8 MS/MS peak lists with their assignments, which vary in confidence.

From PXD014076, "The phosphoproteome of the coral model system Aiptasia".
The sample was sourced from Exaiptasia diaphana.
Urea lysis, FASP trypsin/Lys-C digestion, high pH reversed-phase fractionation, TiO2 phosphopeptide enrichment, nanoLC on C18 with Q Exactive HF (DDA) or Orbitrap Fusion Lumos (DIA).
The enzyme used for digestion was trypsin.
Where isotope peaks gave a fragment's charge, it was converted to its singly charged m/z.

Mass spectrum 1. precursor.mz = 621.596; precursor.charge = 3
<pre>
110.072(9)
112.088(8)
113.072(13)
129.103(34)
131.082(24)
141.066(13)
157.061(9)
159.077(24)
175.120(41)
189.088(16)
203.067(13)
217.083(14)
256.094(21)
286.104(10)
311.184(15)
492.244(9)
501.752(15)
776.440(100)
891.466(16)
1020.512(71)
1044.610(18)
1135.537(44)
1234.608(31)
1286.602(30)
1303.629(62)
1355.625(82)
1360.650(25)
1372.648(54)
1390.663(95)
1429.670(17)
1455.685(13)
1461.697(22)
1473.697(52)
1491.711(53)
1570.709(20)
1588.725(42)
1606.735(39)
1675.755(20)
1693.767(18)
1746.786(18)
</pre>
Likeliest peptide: ASDTSS(+79.97)VDEDKETSRR
Confidence: 45%
Runners-up: ASDTS(+79.97)SVDEDKETSRR [35%]; ASDT(+79.97)SSVDEDKETSRR [10%]; AS(+79.97)DTSSVDEDKETSRR [5%]
Peak assignments under the best match:
<pre>
110.072(9) [unknown]
112.088(8) [immonium R-17]
113.072(13) [unknown]
129.103(34) [unknown]
131.082(24) [a2]
141.066(13) [b2-18]
157.061(9) [unknown]
159.077(24) [b2]
175.120(41) [y1]
189.088(16) [TS internal]
203.067(13) [SD internal]
217.083(14) [DT internal]
256.094(21) [b3-18]
286.104(10) [unknown]
311.184(15) [unknown]
492.244(9) [unknown]
501.752(15) [y8-18^2]
776.440(100) [y6]
891.466(16) [y7]
1020.512(71) [y8]
1044.610(18) [unknown]
1135.537(44) [y9]
1234.608(31) [y10]
1286.602(30) [unknown]
1303.629(62) [y11-98]
1355.625(82) [unknown]
1360.650(25) [unknown]
1372.648(54) [unknown]
1390.663(95) [y12-98]
1429.670(17) [unknown]
1455.685(13) [unknown]
1461.697(22) [unknown]
1473.697(52) [unknown]
1491.711(53) [y13-98]
1570.709(20) [unknown]
1588.725(42) [unknown]
1606.735(39) [y14-98]
1675.755(20) [unknown]
1693.767(18) [y15-98]
1746.786(18) [unknown]
</pre>

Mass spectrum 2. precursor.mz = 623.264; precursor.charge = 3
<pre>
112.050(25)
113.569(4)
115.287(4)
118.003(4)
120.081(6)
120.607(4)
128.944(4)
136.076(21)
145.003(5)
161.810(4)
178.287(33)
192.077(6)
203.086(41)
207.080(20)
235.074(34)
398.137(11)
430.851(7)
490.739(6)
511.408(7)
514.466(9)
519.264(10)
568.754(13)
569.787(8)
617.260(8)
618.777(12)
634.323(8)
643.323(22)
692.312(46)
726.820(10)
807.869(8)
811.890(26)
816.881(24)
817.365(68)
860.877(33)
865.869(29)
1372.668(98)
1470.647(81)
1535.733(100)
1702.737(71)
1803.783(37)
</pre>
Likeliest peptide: M(+15.99)SYSFTPRPNSQNS(+79.97)R
Confidence: 60%
Runners-up: M(+15.99)SYSFTPRPNS(+79.97)QNSR [30%]
Peak assignments under the best match:
<pre>
112.050(25) [unknown]
113.569(4) [unknown]
115.287(4) [unknown]
118.003(4) [unknown]
120.081(6) [immonium F]
120.607(4) [unknown]
128.944(4) [unknown]
136.076(21) [immonium Y]
145.003(5) [unknown]
161.810(4) [unknown]
178.287(33) [unknown]
192.077(6) [unknown]
203.086(41) [unknown]
207.080(20) [a2]
235.074(34) [b2]
398.137(11) [b3]
430.851(7) [unknown]
490.739(6) [unknown]
511.408(7) [unknown]
514.466(9) [unknown]
519.264(10) [y9-98^2]
568.754(13) [unknown]
569.787(8) [y10-98^2]
617.260(8) [p-18^3]
618.777(12) [y10^2]
634.323(8) [unknown]
643.323(22) [y11-98^2]
692.312(46) [y11^2]
726.820(10) [y12-18^2]
807.869(8) [unknown]
811.890(26) [y14-98^2]
816.881(24) [unknown]
817.365(68) [y13^2]
860.877(33) [y14^2]
865.869(29) [unknown]
1372.668(98) [y12-98]
1470.647(81) [y12]
1535.733(100) [y13-98]
1702.737(71) [y14-18]
1803.783(37) [unknown]
</pre>

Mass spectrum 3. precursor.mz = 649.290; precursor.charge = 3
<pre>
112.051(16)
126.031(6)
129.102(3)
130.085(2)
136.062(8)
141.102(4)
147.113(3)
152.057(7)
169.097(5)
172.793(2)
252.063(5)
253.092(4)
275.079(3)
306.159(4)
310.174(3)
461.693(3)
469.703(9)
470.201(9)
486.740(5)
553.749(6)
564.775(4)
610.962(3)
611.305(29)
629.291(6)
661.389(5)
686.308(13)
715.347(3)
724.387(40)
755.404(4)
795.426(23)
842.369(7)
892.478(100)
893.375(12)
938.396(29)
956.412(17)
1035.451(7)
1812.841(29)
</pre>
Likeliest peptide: ERDVEGS(+79.97)SNPAITEAYK
Confidence: 55%
Runners-up: ERDVEGSS(+79.97)NPAITEAYK [45%]
Peak assignments under the best match:
<pre>
112.051(16) [unknown]
126.031(6) [unknown]
129.102(3) [y1-18]
130.085(2) [y1-17]
136.062(8) [unknown]
141.102(4) [PA-28 internal]
147.113(3) [y1]
152.057(7) [unknown]
169.097(5) [PA internal]
172.793(2) [unknown]
252.063(5) [unknown]
253.092(4) [unknown]
275.079(3) [unknown]
306.159(4) [y5^2]
310.174(3) [y2]
461.693(3) [unknown]
469.703(9) [unknown]
470.201(9) [unknown]
486.740(5) [unknown]
553.749(6) [unknown]
564.775(4) [unknown]
610.962(3) [unknown]
611.305(29) [y5]
629.291(6) [b5]
661.389(5) [unknown]
686.308(13) [b6]
715.347(3) [unknown]
724.387(40) [y6]
755.404(4) [unknown]
795.426(23) [y7]
842.369(7) [b8-98]
892.478(100) [y8]
893.375(12) [unknown]
938.396(29) [unknown]
956.412(17) [b9-98]
1035.451(7) [unknown]
1812.841(29) [unknown]
</pre>

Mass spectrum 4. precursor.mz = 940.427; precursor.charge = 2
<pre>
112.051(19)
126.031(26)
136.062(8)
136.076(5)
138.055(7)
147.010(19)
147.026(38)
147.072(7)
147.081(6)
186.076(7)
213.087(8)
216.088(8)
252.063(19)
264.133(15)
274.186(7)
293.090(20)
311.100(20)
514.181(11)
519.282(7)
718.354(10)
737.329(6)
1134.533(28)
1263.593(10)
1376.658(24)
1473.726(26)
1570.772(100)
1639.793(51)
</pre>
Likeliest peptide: AAS(+79.97)PPIEESTVWEEVR
Confidence: 99%
Runners-up: none found
Peak assignments:
<pre>
112.051(19) [unknown]
126.031(26) [unknown]
136.062(8) [unknown]
136.076(5) [unknown]
138.055(7) [unknown]
147.010(19) [unknown]
147.026(38) [unknown]
147.072(7) [unknown]
147.081(6) [unknown]
186.076(7) [unknown]
213.087(8) [unknown]
216.088(8) [unknown]
252.063(19) [unknown]
264.133(15) [unknown]
274.186(7) [y2]
293.090(20) [unknown]
311.100(20) [unknown]
514.181(11) [unknown]
519.282(7) [b6-98]
718.354(10) [y5]
737.329(6) [unknown]
1134.533(28) [y9]
1263.593(10) [y10]
1376.658(24) [y11]
1473.726(26) [y12]
1570.772(100) [y13]
1639.793(51) [y14-98]
</pre>

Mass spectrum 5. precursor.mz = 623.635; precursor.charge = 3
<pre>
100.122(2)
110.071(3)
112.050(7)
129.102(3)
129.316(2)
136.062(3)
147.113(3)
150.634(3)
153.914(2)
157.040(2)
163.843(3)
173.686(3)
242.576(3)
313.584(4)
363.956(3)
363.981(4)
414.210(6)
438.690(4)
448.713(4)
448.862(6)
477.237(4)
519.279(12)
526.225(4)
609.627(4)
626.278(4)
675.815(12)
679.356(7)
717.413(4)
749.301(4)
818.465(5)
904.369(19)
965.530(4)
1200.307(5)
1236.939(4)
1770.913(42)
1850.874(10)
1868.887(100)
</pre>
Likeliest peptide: SRTS(+79.97)PSAHFTVVPSTSK
Confidence: 65%
Runners-up: S(+79.97)RTSPSAHFTVVPSTSK [20%]; SRT(+79.97)SPSAHFTVVPSTSK [5%]
Peak assignments under the best match:
<pre>
100.122(2) [unknown]
110.071(3) [immonium H]
112.050(7) [unknown]
129.102(3) [y1-18]
129.316(2) [unknown]
136.062(3) [unknown]
147.113(3) [y1]
150.634(3) [unknown]
153.914(2) [unknown]
157.040(2) [unknown]
163.843(3) [unknown]
173.686(3) [unknown]
242.576(3) [unknown]
313.584(4) [unknown]
363.956(3) [unknown]
363.981(4) [unknown]
414.210(6) [b4-98]
438.690(4) [unknown]
448.713(4) [unknown]
448.862(6) [unknown]
477.237(4) [b9-98^2]
519.279(12) [y5]
526.225(4) [b9^2]
609.627(4) [unknown]
626.278(4) [b11^2]
675.815(12) [b12^2]
679.356(7) [y13^2]
717.413(4) [y7]
749.301(4) [b7-18]
818.465(5) [y8]
904.369(19) [b8]
965.530(4) [y9]
1200.307(5) [unknown]
1236.939(4) [unknown]
1770.913(42) [unknown]
1850.874(10) [unknown]
1868.887(100) [p]
</pre>

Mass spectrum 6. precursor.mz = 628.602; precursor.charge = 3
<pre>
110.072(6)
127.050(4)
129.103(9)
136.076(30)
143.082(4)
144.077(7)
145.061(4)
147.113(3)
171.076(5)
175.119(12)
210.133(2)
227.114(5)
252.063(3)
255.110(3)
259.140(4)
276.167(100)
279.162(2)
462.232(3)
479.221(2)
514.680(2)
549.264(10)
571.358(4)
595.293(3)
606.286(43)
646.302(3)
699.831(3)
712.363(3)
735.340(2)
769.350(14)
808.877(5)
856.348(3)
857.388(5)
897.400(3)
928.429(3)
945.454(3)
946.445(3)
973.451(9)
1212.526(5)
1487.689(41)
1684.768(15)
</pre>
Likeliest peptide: TSQS(+79.97)SRPYGAYGSADTR
Confidence: 40%
Runners-up: TSQSS(+79.97)RPYGAYGSADTR [35%]; TS(+79.97)QSSRPYGAYGSADTR [20%]
Peak assignments under the best match:
<pre>
110.072(6) [unknown]
127.050(4) [GS-18 internal]
129.103(9) [unknown]
136.076(30) [immonium Y]
143.082(4) [unknown]
144.077(7) [unknown]
145.061(4) [GS internal]
147.113(3) [unknown]
171.076(5) [b2-18]
175.119(12) [y1]
210.133(2) [unknown]
227.114(5) [unknown]
252.063(3) [unknown]
255.110(3) [unknown]
259.140(4) [y2-17]
276.167(100) [y2]
279.162(2) [unknown]
462.232(3) [y4]
479.221(2) [unknown]
514.680(2) [unknown]
549.264(10) [y5]
571.358(4) [unknown]
595.293(3) [unknown]
606.286(43) [y6]
646.302(3) [unknown]
699.831(3) [unknown]
712.363(3) [unknown]
735.340(2) [y14-98^2]
769.350(14) [y7]
808.877(5) [unknown]
856.348(3) [unknown]
857.388(5) [unknown]
897.400(3) [y9]
928.429(3) [unknown]
945.454(3) [unknown]
946.445(3) [b9-98]
973.451(9) [unknown]
1212.526(5) [unknown]
1487.689(41) [unknown]
1684.768(15) [y16-98]
</pre>

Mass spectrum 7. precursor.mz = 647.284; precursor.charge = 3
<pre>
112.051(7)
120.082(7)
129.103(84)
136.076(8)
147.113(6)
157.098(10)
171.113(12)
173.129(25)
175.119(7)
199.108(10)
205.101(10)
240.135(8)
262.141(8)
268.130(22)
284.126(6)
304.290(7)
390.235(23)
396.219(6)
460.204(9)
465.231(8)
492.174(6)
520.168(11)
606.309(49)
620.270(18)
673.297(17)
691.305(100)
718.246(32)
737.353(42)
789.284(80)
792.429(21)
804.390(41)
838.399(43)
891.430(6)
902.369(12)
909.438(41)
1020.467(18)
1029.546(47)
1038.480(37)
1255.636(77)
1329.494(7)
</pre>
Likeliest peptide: KS(+79.97)GSYDAIEATMSEKDK
Confidence: 50%
Runners-up: KSGS(+79.97)YDAIEATMSEKDK [50%]
Peak assignments under the best match:
<pre>
112.051(7) [unknown]
120.082(7) [unknown]
129.103(84) [y1-18]
136.076(8) [immonium Y]
147.113(6) [y1]
157.098(10) [unknown]
171.113(12) [unknown]
173.129(25) [unknown]
175.119(7) [unknown]
199.108(10) [unknown]
205.101(10) [unknown]
240.135(8) [unknown]
262.141(8) [y2]
268.130(22) [unknown]
284.126(6) [unknown]
304.290(7) [unknown]
390.235(23) [y3]
396.219(6) [unknown]
460.204(9) [SEKD internal]
465.231(8) [unknown]
492.174(6) [unknown]
520.168(11) [unknown]
606.309(49) [y5]
620.270(18) [b6-98]
673.297(17) [unknown]
691.305(100) [b7-98]
718.246(32) [b6]
737.353(42) [y6]
789.284(80) [b7]
792.429(21) [unknown]
804.390(41) [b8-98]
838.399(43) [y7]
891.430(6) [y8-18]
902.369(12) [b8]
909.438(41) [y8]
1020.467(18) [y9-18]
1029.546(47) [unknown]
1038.480(37) [y9]
1255.636(77) [unknown]
1329.494(7) [unknown]
</pre>

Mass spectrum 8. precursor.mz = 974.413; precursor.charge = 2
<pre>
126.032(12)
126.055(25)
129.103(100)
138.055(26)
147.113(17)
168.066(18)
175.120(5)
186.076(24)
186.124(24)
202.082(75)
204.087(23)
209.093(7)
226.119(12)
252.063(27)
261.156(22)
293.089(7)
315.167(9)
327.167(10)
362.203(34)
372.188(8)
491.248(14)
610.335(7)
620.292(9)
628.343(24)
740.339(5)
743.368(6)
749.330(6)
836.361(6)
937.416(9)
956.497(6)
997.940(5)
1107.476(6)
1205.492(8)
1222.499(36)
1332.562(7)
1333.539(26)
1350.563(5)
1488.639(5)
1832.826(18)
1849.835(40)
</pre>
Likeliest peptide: SNLGKQDS(+79.97)TTSEEETNK
Confidence: 75%
Runners-up: SNLGKQDST(+79.97)TSEEETNK [20%]
Peak assignments under the best match:
<pre>
126.032(12) [unknown]
126.055(25) [unknown]
129.103(100) [y1-18]
138.055(26) [unknown]
147.113(17) [y1]
168.066(18) [unknown]
175.120(5) [unknown]
186.076(24) [unknown]
186.124(24) [GK internal]
202.082(75) [b2]
204.087(23) [unknown]
209.093(7) [unknown]
226.119(12) [unknown]
252.063(27) [unknown]
261.156(22) [y2]
293.089(7) [unknown]
315.167(9) [b3]
327.167(10) [unknown]
362.203(34) [y3]
372.188(8) [b4]
491.248(14) [y4]
610.335(7) [b6-18]
620.292(9) [y5]
628.343(24) [b6]
740.339(5) [unknown]
743.368(6) [b7]
749.330(6) [y6]
836.361(6) [y7]
937.416(9) [y8]
956.497(6) [unknown]
997.940(5) [unknown]
1107.476(6) [y10-98]
1205.492(8) [unknown]
1222.499(36) [y11-98]
1332.562(7) [unknown]
1333.539(26) [unknown]
1350.563(5) [y12-98]
1488.639(5) [b14-98]
1832.826(18) [unknown]
1849.835(40) [unknown]
</pre>